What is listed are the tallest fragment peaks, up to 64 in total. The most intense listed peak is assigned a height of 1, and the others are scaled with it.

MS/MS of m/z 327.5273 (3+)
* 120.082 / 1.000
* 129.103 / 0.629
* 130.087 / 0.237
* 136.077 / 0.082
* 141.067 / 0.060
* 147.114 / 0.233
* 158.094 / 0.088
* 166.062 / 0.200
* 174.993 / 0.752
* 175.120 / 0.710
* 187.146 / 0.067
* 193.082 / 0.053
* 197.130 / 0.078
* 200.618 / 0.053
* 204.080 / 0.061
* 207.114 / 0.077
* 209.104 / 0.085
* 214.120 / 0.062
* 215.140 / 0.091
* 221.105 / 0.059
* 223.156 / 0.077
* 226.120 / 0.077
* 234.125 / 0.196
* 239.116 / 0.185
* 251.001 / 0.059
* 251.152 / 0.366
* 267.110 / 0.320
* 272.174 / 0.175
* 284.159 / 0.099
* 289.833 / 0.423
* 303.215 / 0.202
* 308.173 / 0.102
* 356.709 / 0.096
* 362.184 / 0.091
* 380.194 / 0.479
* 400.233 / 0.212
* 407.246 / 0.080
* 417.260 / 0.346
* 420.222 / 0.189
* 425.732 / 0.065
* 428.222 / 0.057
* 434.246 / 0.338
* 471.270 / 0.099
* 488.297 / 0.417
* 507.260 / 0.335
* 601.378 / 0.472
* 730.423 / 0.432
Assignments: 175.120 y1; 380.194 b3; 601.378 y5; 730.423 y6; 289.833 y7^3+; 488.297 y4; 251.152 b2; 417.260 y3; 434.246 y7^2+; 267.110 int(HE); 400.233 y3-17; 303.215 y2; 239.116 int(HE-28); 471.270 y4-17; 356.709 y6-18^2+; 362.184 b3-18; 158.094 y1-17; 223.156 a2; 425.732 y7-17^2+; 200.618 y3-17^2+
Leading candidate: LHELANKR, 99%
PTMs: none; Chemical formula: C42H73N15O12; Error: +3.8 ppm; Explained intensity: 51%; Cleavages seen: 7 of 7; Stretches of unproven order: none

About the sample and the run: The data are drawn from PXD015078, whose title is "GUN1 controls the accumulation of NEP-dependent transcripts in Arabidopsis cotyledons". Taxon: Arabidopsis thaliana. Sample conditions: strain: Col-0; genotype: wild type; material: seedlings (cotyledons); treatment: lincomycin; time: 6 days after sowing; extract: soluble protein fraction. The protease used was trypsin. The experiment used Q Exactive as its mass spectrometer.